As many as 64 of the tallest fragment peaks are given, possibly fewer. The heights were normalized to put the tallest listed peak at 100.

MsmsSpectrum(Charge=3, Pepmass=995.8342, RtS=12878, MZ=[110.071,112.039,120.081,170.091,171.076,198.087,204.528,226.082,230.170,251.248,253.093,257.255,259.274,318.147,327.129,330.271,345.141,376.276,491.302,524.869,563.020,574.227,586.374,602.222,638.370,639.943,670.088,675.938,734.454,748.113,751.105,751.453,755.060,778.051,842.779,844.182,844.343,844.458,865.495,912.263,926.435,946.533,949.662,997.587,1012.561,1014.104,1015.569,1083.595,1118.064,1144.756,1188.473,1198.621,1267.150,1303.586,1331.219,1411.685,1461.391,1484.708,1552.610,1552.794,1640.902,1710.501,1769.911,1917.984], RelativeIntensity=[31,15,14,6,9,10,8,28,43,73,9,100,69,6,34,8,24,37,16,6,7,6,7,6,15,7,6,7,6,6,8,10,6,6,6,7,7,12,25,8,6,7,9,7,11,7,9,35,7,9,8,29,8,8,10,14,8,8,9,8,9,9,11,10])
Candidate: (+42.01)-SNTFSDDHIEELK(+229.16)DAFNLFDK(+229.16) (prob. 99%)
Formula: C128[13C]8H203N29[15N]2O44; Monoisotopic mass: 2984.4809 Da; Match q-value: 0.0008; From protein: EF-hand domain-containing protein (MGAL_10B058419, A0A8B6FTZ1); Residues: 2-22; Taxon: Mytilus galloprovincialis; Neutral mass: 2984.481 Da; Order taken from the database: S1-T3, F4-E10, E11-K13
Fragment matches:
| m/z | ion |
|---|---|
| 110.071 | Imm-H |
| 120.081 | Imm-F |
| 226.082 | b2-H2O |
| 230.170 | intact tag |
| 327.129 | b3-H2O |
| 345.141 | b3 |
| 376.276 | y1 |
| 491.302 | y2 |
| 586.374 | int. LK(+229.16)D |
| 638.370 | y3 |
| 751.453 | y4 |
| 865.495 | y5 |
| 1012.561 | y6 |
| 1083.595 | y7 |
| 1188.473 | b10 |
| 1198.621 | y8 |

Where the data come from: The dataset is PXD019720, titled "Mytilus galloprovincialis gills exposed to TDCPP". The biological source of the sample is Mytilus galloprovincialis. The proteins had been digested by trypsin. Acquisition was done on LTQ Orbitrap Elite.